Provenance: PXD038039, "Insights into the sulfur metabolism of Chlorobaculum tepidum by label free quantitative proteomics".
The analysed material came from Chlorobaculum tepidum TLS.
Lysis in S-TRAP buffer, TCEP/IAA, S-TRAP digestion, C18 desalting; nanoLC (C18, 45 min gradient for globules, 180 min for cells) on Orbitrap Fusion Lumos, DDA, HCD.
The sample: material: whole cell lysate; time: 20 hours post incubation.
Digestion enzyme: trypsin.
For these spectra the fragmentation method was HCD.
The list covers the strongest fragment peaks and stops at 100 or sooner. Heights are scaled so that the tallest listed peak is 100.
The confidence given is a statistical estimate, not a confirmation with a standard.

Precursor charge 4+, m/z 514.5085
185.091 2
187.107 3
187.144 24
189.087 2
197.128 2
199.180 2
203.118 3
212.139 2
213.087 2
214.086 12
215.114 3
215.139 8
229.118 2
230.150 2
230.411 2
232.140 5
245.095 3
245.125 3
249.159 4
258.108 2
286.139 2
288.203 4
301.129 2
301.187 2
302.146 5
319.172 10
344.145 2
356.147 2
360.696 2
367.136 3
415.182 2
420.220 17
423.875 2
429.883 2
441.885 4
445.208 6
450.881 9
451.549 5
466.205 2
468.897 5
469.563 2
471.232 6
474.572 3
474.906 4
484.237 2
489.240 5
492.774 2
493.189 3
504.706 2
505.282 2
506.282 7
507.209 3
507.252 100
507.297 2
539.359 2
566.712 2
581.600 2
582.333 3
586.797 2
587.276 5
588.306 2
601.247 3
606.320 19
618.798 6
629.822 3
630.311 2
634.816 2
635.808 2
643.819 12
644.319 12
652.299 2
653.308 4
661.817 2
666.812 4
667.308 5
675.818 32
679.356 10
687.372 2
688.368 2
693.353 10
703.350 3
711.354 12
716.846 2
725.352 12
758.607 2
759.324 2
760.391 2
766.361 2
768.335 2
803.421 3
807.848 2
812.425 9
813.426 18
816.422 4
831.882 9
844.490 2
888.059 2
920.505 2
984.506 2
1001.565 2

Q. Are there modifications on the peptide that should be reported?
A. Yes. The peptide carries the following: oxidation on M5 and oxidation on M6.

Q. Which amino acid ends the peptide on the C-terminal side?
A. That is arginine (R).

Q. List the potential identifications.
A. KTLLM[+15.9949]M[+15.9949]PHHDNVVSTSGR (99%)

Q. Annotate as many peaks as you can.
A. y2 = 232.14; y3 = 319.17; y4 = 420.22; y5 = 507.25; y6 = 606.32; b2 = 230.15; b8 = 984.51; b10 2+ = 618.80; b11 2+ = 675.82; b11 3+ = 450.88; b12 2+ = 725.35; y2-NH3 = 215.11; y3-NH3 = 302.15; y5-H2O = 489.24; y5-H2O 2+ = 245.13; y6-H2O = 588.31; y7-H2O = 687.37; y7-NH3 = 688.37; y12-H2O 2+ = 644.32; b2-H2O = 212.14; b5-CH4SO = 539.36; b8-CH4SO = 920.51; b8-NH3 2+ = 484.24; b11-H2O 2+ = 666.81; b11-NH3 2+ = 667.31; b12-NH3 2+ = 716.85; int(VS) = 187.11; int(TL-CO) = 187.14; int(ST) = 189.09; int(TL-H2O) = 197.13; int(TL) = 215.14; int(M[+15.9949]P) = 245.10; int(HDN) = 367.14; int(HDNV) = 466.21; int(PHHDN) = 601.25

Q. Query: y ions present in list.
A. y2, y3, y4, y5 and y6.

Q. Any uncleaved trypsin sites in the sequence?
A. 1 left uncut: after K1.

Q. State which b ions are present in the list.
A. b2, b8, b10, b11 and b12.

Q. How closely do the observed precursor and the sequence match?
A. A theoretical m/z of 514.5082 puts the error at +0.6 ppm.